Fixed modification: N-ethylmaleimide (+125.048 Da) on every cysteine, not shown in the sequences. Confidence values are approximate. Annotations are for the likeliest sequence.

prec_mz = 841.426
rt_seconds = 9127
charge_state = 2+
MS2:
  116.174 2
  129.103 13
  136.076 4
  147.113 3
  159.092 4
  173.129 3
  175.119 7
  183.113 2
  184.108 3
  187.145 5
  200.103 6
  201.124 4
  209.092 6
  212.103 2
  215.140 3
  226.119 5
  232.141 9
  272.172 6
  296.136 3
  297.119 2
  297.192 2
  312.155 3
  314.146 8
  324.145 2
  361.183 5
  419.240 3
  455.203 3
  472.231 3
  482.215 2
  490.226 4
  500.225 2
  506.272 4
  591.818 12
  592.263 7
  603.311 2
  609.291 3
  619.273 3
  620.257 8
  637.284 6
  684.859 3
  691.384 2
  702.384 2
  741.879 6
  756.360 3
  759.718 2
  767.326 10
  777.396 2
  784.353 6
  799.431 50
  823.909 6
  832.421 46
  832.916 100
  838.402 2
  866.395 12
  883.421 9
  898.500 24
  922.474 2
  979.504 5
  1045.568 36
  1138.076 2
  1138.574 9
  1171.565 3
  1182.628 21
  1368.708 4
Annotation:
175.12 → y1
232.14 → y2
361.18 → y3
490.23 → y4
603.31 → y5
702.38 → y6
799.43 → y7
898.50 → y8
1045.57 → y9
1182.63 → y10
591.82 → y10++
1368.71 → y11
684.86 → y11++
741.88 → y12++
777.40 → y13++
200.10 → b2
314.15 → b3
500.23 → b4
637.28 → b5
784.35 → b6
883.42 → b7
296.14 → b3-H2O
297.12 → b3-NH3
482.22 → b4-H2O
619.27 → b5-H2O
620.26 → b5-NH3
767.33 → b6-NH3
866.40 → b7-NH3
472.23 → a4
609.29 → a5
756.36 → a6
832.42 → parent-H2O++
832.92 → parent-NH3++
324.15 → internal WH
159.09 → immonium W
Leading candidate: QANWHFVPVLEEGR
ID confidence: secure
Formula: C77H112N22O21; Theoretical neutral mass: 1680.8372 Da; Intensity explained: 79%; Bond coverage: 13 of 13; From protein: Phosphoribosylformylglycinamidine synthase (Pfas, P35421); Protein positions: 172-185; Species: Drosophila melanogaster; Measured neutral mass: 1680.837 Da; Order not shown by the fragments: none

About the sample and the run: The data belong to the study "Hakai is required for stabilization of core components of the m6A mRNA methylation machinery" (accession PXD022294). Sample organism: Drosophila melanogaster. Conditions of this sample: strain: S2R+; material: cells; genotype: control knockdown (lacZ dsRNA). For digestion, trypsin was used. Fragment spectra were generated by HCD and measured on Q Exactive Plus.